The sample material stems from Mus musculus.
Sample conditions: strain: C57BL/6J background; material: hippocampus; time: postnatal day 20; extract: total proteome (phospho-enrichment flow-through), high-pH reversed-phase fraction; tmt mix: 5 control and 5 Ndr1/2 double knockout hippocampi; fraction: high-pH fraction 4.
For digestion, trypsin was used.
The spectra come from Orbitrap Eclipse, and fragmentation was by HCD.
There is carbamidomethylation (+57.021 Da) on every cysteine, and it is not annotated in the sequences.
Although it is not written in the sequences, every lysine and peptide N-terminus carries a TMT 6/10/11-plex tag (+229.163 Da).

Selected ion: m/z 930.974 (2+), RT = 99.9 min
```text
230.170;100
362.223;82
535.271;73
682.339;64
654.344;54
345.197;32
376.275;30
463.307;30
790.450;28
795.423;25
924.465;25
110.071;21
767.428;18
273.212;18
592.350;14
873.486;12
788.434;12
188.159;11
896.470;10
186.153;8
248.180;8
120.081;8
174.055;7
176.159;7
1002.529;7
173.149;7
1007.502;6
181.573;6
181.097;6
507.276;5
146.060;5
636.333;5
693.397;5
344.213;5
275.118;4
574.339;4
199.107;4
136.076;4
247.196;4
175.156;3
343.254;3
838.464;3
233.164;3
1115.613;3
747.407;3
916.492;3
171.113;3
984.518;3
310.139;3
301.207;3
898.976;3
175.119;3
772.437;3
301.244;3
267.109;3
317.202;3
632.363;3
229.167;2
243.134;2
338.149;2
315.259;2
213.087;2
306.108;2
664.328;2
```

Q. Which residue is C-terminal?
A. Lysine, i.e. K.

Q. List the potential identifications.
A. {"DW(+3.99)FIEM(+15.99)PTESK": 0.90}

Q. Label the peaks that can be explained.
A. {"230.170": "cleaved tag", "535.271": "b2+", "682.339": "b3+", "654.344": "a3+", "345.197": "b1+", "376.275": "y1+", "463.307": "y2+", "790.450": "y5+", "795.423": "b4+", "924.465": "b5+", "767.428": "a4+", "592.350": "y3+", "873.486": "y6-CH4SO+", "896.470": "a5+", "120.081": "Imm-F", "1002.529": "y7-CH4SO+", "1007.502": "b6-CH4SO+", "181.097": "int PT-H2O", "507.276": "a2+", "693.397": "y4+", "574.339": "y3-H2O+", "199.107": "int PT", "1115.613": "y8-CH4SO+", "171.113": "int PT-CO", "898.976": "p-CH4SO++", "772.437": "y5-H2O+", "317.202": "a1+", "243.134": "int IE", "338.149": "int W(+3.99)F", "664.328": "b3-H2O+"}